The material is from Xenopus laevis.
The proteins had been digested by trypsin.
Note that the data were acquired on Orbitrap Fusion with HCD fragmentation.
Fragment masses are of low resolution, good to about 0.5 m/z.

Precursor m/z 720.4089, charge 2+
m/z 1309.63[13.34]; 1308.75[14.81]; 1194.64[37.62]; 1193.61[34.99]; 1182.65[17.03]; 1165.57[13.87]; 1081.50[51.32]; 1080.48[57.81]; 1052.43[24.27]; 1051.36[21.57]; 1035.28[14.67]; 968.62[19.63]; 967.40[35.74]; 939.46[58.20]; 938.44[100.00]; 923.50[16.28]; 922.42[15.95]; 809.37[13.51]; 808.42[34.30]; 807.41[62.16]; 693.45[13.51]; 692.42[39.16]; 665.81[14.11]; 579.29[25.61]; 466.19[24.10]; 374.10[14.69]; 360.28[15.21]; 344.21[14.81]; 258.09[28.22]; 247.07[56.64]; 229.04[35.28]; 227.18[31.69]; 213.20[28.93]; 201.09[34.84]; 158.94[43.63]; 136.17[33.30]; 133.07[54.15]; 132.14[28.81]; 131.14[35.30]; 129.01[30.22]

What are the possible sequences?
SAVEDPRVLLLDL
Confidence in the match: 99%
Lower-ranked matches: none found

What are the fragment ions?
247.07 is y2 | 360.28 is y3 | 938.44 is y8 | 1182.65 is y10 | 158.94 is b2 | 258.09 is b3 | 967.40 is b9 | 1080.48 is b10 | 1193.61 is b11 | 1308.75 is b12 | 131.14 is a2 | 1165.57 is y10-NH3 or a11 | 939.46 is y8 isotope | 1309.63 is b12 isotope